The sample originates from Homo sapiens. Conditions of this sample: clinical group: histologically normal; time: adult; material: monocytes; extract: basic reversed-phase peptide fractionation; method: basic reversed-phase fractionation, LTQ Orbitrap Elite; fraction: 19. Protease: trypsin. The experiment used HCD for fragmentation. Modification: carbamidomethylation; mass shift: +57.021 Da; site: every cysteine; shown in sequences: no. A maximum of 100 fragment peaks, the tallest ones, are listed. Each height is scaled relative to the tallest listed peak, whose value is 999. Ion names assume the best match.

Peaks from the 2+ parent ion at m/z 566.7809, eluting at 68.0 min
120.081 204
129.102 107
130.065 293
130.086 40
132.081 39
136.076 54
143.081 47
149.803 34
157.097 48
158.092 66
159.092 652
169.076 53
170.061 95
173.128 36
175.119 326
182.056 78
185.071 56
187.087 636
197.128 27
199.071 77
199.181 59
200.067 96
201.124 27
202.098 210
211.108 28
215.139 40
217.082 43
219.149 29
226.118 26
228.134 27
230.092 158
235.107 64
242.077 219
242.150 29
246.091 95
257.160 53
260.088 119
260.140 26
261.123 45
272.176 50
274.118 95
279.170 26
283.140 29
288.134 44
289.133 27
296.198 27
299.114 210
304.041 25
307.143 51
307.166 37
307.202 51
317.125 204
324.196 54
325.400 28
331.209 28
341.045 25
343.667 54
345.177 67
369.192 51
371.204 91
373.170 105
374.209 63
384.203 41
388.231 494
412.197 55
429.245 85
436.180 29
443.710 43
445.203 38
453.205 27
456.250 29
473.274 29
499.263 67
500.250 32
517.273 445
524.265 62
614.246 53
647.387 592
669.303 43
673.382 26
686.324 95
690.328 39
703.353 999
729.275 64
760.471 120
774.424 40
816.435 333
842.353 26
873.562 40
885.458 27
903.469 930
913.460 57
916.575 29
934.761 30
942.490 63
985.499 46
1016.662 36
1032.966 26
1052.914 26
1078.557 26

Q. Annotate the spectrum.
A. y1 +R 175.119, y3 +GV 331.209, y4 +G 388.231, y5 +E 517.273, y6 +W 703.353, y7 +L 816.435, y8 +S 903.469, b1 +[Carbamyl]-W 230.092, b2 +S 317.125, y1-17 158.092, y2-17 257.160, y4-17 371.204, y5-18 499.263, y5-17 500.250, y6-17 686.324, y6-17(2+) 343.667, y8-18 885.458, b2-18 299.114, b3-18 412.197, a1 202.098, a2 289.133, int. GV-28 129.102, int. GV 157.097, int. SL-28 173.128, int. SL 201.124, imm(W) 159.092

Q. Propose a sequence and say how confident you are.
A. [Carbamyl]-WSLWEGGVR
Assignment confidence: very strong, 99%

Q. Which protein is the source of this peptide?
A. Arylsulfatase B (ARSB, P15848), residues 319 to 327.

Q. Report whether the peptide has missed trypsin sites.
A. No missed sites.